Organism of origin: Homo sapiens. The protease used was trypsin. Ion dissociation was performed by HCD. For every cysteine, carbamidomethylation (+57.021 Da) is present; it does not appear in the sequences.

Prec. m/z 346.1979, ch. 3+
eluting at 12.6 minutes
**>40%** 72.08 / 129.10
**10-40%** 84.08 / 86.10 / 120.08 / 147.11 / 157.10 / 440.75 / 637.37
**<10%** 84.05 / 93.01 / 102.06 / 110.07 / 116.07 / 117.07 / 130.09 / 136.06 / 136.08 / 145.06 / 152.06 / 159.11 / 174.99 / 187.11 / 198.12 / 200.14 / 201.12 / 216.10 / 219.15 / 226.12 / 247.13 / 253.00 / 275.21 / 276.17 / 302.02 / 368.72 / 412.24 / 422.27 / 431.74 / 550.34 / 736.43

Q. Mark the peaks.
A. y1 (147.11); y2 (275.21); y3 (422.27); y4 (550.34); y5 (637.37); y6 (736.43); y6++ (368.72); y7++ (412.24); y8++ (440.75); b2 (157.10); y1-NH3 (130.09); y8-H2O++ (431.74); a2 (129.10); int(GS-CO) (117.07); int(GS) (145.06); int(SV-CO) (159.11); int(SV) (187.11); int(SQ) (216.10); int(FK) (276.17); Imm-V (72.08); Imm-Q-NH3 (84.05); Imm-K-NH3 (84.08); Imm-F (120.08)

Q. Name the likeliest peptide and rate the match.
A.
1. GVGSVSQFKK (confidence 99%)

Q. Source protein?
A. Rho GTPase-activating protein 21 (ARHGAP21, Q5T5U3), residues 576 to 585.

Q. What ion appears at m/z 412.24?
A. The ion at m/z 412.24 is y7++, corresponding to the last 7 residues (SVSQFKK), charge 2+.

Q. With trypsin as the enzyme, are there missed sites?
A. Missed cleavages: 1; C-terminal to K9.